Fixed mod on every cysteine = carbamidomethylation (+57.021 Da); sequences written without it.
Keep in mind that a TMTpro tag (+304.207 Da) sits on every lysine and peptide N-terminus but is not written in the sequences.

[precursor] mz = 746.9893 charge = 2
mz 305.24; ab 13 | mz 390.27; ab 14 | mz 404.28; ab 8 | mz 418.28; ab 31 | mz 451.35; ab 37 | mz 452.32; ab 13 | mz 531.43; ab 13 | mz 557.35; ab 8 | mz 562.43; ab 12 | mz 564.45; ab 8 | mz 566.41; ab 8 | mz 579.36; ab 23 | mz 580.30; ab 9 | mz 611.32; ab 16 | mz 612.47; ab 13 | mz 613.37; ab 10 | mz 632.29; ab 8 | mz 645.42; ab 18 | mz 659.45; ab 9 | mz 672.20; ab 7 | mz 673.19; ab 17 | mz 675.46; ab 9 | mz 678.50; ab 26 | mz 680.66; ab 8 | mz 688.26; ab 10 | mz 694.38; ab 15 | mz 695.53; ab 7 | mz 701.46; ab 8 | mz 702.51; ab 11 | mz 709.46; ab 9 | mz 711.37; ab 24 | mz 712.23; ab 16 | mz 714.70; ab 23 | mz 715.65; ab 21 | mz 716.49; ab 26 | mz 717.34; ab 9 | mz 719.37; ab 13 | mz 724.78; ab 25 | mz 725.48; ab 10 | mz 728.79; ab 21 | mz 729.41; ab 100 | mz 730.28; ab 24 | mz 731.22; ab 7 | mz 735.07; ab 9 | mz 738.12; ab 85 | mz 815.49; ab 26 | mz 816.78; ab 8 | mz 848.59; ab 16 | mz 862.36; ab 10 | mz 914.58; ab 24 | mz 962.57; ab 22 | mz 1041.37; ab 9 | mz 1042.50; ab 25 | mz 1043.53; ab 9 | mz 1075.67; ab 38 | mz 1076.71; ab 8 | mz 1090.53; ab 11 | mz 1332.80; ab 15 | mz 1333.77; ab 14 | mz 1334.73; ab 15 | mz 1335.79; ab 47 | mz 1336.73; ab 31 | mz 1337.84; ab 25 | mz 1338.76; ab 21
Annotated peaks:
451.35	y1 +K
579.36	y2 +Q
678.50	y3 +V
848.59	y5 +GI
962.57	y6 +N
1075.67	y7 +I
418.28	b1 +I
531.43	b2 +I
645.42	b3 +N
702.51	b4 +G
815.49	b5 +I
914.58	b6 +V
1042.50	b7 +Q
390.27	a1
738.12	precursor-H2O++
452.32	y1 isotope
580.30	y2 isotope
1043.53	b7 isotope
1076.71	y7 isotope
Interpretation: IINGIVQK 99%
Mods: only the fixed ones
Theoretical neutral mass: 1491.9634 Da
Precursor mass error: +0.4 ppm
Explained intensity: 38%
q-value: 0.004
Protein's organism: Homo sapiens
Measured neutral mass: 1491.964 Da
Residues whose order the peaks leave open: none

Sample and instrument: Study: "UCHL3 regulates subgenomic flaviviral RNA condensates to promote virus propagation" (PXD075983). This one is from Homo sapiens. Conditions of this sample: strain: HEK293; material: streptavidin pulldown of cell lysate; extract: biotinylated proteins (BASU proximity labelling, streptavidin enrichment); mixed conditions: ZIKV sfRNA-BoxB or control RNA motif, Zika virus or mock infection. Protease: trypsin. The instrument was Q Exactive HF, and the fragmentation method was CID. The fragment scans are low resolution (about ±0.5 m/z).